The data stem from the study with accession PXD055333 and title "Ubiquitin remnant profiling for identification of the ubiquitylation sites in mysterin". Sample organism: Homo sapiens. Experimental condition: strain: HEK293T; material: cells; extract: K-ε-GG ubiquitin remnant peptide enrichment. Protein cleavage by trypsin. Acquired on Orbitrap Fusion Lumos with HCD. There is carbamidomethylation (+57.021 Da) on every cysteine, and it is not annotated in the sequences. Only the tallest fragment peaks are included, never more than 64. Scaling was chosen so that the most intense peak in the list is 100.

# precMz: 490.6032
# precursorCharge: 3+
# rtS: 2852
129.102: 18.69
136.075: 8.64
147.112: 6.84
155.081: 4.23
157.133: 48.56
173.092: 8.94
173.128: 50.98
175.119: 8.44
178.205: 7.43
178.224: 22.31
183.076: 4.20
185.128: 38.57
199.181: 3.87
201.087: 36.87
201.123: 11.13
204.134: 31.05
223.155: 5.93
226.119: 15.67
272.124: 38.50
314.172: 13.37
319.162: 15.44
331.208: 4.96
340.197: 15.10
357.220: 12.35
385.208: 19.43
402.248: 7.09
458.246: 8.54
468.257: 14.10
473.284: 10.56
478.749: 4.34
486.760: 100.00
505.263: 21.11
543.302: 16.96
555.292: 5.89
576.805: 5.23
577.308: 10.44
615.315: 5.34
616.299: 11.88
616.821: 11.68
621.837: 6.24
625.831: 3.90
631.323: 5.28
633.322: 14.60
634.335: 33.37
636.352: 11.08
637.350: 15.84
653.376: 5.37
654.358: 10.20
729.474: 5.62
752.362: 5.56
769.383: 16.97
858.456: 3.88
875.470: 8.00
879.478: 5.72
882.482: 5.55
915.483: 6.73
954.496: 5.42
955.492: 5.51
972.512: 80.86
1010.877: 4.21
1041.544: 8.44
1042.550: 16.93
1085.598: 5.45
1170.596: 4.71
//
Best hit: LAEALPK[+114.0429]QSVDGK
Reliability: near certain
Calculated monoisotopic mass: 1468.7886 Da
Precursor mass error: -0.5 ppm
Share of listed intensity explained: 66%
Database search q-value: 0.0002
From protein: Transcription factor BTF3 (BTF3, P20290)
Protein positions: 165-177
Species: Homo sapiens
Neutral mass: 1468.788 Da
Residues whose order the peaks leave open: L1-A2, P6-K7, S9-V10
Identified fragments:
  129.102 y1-H2O
  147.112 y1
  157.133 a2
  173.092 int AE-CO
  183.076 int AE-H2O
  185.128 b2
  201.087 int AE
  204.134 y2
  272.124 int AEA
  314.172 b3
  319.162 y3
  340.197 int PK[+114.0429]
  385.208 b4
  468.257 int PK[+114.0429]Q
  486.760 y8(2+)
  505.263 y5
  543.302 y9(2+)
  555.292 int PK[+114.0429]QS
  615.315 y6-H2O
  616.299 y6-NH3
  633.322 y6
  634.335 y11-H2O(2+)
  654.358 int PK[+114.0429]QSV
  769.383 int PK[+114.0429]QSVD
  954.496 y8-H2O
  955.492 y8-NH3
  972.512 y8
  1085.598 y9